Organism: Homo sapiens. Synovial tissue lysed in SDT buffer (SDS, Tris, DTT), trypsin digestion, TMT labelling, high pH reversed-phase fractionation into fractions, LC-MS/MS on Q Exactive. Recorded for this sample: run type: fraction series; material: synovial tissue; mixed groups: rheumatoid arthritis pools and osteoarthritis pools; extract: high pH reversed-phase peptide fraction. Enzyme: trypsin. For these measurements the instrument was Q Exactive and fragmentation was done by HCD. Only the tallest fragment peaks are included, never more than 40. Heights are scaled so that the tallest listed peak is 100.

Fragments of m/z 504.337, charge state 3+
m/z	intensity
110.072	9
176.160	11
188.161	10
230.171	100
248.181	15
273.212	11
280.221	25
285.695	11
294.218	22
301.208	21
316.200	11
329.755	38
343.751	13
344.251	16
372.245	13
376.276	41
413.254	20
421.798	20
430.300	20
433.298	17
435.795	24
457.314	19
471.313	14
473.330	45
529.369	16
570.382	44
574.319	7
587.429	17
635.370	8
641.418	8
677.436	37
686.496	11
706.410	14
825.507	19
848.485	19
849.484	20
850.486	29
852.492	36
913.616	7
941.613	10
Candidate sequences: {"(tmt)-K(tmt)VPSAPPK(tmt)": "99%"}
Monoisotopic mass: 1509.9851 Da
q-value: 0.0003
From protein: Isoform 12 of Titin (TTN, Q8WZ42-12)
Protein's organism: Homo sapiens
Observed mass: 1509.989 Da
Ions assigned:
230.17  whole tag
285.70  y3++
294.22  b1++
343.75  b2++
376.28  y1
413.25  y6++
435.80  b4++
471.31  b5++
473.33  y2
570.38  y3
587.43  b1
641.42  y4
686.50  b2
825.51  y6
941.61  b5